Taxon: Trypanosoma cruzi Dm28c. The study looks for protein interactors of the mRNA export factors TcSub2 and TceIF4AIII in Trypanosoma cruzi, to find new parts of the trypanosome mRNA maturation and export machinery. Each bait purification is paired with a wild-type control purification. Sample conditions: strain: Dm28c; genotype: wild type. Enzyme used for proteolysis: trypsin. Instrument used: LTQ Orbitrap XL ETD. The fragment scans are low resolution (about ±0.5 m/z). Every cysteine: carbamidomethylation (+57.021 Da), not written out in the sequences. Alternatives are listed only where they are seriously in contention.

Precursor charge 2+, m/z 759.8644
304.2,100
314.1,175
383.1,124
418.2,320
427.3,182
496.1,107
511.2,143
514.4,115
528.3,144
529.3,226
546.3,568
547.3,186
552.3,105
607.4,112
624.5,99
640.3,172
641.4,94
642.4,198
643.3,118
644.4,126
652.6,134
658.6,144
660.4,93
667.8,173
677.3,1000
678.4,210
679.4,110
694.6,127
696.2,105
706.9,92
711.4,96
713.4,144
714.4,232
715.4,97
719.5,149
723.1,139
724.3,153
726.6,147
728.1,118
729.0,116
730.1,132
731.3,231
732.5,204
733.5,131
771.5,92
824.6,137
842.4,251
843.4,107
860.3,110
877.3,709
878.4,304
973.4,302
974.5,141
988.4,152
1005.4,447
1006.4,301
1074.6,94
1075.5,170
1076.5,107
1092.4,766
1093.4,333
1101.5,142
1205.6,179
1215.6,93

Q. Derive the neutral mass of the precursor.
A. The value is 1517.714 Da, the product of (m/z − 1.00728) and 2.

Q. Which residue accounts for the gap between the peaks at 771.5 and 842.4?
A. The two peaks differ by 70.9; this matches alanine (A), residue mass 71.0.

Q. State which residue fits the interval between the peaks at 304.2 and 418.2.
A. Difference 114.0, in line with asparagine (N) (residue mass 114.0).

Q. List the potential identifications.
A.
  LAELSQEAMQNER (secure)

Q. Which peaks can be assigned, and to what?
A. y2 = 304.2, b3 = 314.1, y3 = 418.2, b4 = 427.3, b5 = 514.4, y4 = 546.3, y4+i = 547.3, b6 = 642.4, y11^2 = 667.8, y5 = 677.3, y5+i = 678.4, y6-NH3 = 731.3, b7 = 771.5, b8 = 842.4, b8+i = 843.4, y7-NH3 = 860.3, y7 = 877.3, y7+i = 878.4, b9 = 973.4, b9+i = 974.5, y8-NH3 = 988.4, y8 = 1005.4, y8+i = 1006.4, y9 = 1092.4, y9+i = 1093.4, b10 = 1101.5, y10 = 1205.6, b11 = 1215.6

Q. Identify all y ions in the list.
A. y2, y3, y4, y5, y7, y8, y9, y10 and y11.

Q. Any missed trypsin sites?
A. No site was missed.

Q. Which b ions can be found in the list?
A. b3, b4, b5, b6, b7, b8, b9, b10 and b11.

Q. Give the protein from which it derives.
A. Flagellar attachment zone protein 1 conserved domain-containing protein (TCDM_00046, V5BXV4), residues 335 to 347.